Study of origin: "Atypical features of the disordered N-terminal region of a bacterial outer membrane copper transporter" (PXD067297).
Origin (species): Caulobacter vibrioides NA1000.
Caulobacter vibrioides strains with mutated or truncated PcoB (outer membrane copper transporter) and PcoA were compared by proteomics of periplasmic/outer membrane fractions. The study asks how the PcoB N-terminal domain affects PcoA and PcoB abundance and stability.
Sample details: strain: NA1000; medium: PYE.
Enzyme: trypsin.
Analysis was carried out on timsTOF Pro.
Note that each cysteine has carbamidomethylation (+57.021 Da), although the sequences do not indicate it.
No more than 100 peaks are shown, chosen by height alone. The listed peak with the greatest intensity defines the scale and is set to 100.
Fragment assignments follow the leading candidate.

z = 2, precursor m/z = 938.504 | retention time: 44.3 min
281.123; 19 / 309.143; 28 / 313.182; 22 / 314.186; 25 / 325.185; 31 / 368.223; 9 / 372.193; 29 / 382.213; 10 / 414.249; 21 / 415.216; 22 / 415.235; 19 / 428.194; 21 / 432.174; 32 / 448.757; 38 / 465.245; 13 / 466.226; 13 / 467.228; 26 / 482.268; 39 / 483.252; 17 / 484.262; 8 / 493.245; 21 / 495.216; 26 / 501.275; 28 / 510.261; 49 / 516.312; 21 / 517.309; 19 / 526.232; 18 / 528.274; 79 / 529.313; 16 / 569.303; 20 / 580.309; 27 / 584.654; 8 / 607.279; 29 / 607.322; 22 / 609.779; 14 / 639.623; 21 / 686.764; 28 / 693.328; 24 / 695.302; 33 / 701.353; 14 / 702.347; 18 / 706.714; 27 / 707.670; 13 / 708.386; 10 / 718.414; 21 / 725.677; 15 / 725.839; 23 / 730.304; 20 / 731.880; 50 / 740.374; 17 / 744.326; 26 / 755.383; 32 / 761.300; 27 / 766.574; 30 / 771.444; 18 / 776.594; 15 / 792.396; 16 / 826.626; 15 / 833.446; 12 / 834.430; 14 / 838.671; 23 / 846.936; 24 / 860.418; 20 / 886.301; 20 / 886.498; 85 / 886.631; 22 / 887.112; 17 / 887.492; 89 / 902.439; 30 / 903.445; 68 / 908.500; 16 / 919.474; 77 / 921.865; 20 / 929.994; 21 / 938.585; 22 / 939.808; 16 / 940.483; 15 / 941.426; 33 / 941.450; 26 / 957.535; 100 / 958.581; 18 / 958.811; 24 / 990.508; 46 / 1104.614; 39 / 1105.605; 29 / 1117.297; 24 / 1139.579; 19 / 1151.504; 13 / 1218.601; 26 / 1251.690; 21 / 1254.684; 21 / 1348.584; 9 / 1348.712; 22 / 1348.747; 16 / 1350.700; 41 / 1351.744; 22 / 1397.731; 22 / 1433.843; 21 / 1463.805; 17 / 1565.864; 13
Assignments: 957.535 y9, 886.498 y8, 528.274 b5, 919.474 b8, 731.880 y13++, 510.261 b5-H2O, 990.508 b9, 1104.614 y10, 755.383 b7-NH3, 902.439 b8-NH3, 313.182 b3, 1348.712 y12, 607.322 b6-H2O, 929.994 precursor-NH3++, 516.312 y4, 718.414 y6, 1251.690 y11, 771.444 y7-H2O
Call: AIQTNPFFAPATTLQQK
Assignment confidence: 0.99
Mods: none; Chemical formula: C86H134N22O25; Calculated mass: 1874.9890 Da; Share of listed intensity explained: 29%; Cleavages seen: 9 of 16; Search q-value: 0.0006; Source protein: TonB-dependent receptor (CCNA_02048, A0A0H3C9P0); Organism: Caulobacter vibrioides; Neutral mass: 1874.993 Da; Order taken from the database: A1-Q3, P10-A11, L14-K17